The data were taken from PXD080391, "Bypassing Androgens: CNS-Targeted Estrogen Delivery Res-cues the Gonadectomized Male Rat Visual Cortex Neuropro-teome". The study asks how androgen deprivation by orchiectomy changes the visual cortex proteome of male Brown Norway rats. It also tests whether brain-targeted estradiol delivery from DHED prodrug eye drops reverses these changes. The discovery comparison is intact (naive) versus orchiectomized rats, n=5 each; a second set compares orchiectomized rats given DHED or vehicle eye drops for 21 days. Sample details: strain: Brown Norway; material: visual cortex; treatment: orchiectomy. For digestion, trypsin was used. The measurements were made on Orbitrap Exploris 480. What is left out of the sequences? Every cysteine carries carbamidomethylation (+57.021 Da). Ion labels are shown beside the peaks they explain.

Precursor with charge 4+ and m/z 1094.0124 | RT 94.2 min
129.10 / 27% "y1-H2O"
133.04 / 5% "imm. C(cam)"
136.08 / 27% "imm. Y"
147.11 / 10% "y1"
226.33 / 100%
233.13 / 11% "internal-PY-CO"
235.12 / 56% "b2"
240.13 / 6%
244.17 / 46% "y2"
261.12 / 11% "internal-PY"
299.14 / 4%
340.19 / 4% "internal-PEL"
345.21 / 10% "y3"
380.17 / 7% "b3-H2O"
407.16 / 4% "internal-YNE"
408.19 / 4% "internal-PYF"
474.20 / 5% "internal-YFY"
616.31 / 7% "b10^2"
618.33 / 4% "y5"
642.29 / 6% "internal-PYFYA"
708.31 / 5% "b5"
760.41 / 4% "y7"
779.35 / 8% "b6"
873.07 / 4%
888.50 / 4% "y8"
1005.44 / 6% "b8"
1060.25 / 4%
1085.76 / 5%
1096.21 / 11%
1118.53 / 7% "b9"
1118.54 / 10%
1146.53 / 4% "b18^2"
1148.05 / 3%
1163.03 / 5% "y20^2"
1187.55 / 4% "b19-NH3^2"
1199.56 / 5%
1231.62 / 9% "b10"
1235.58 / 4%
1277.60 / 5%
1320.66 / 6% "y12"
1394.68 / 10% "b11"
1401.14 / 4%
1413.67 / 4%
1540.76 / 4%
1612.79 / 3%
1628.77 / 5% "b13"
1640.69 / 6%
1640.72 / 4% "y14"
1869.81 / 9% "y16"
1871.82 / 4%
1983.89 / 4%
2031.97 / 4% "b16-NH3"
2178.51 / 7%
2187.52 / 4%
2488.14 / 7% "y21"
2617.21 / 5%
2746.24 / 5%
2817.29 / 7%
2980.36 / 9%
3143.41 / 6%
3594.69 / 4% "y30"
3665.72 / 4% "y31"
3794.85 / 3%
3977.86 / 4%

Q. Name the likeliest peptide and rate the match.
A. HPYFYAPELLYYAEKYNEVLTQCCTESDKAACLTPK 99%

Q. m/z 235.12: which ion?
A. Ion: b2. m/z: 235.12. Corresponds to the first 2 residues (HP), charge 1+.

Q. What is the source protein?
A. Albumin (Alb, P02770), residues 170 to 205.

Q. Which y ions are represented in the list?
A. y1, y2, y3, y5, y7, y8, y12, y14, y16, y20, y21, y30 and y31.

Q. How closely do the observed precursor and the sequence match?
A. By calculation the m/z is 1094.0114, which means an error of +0.9 ppm.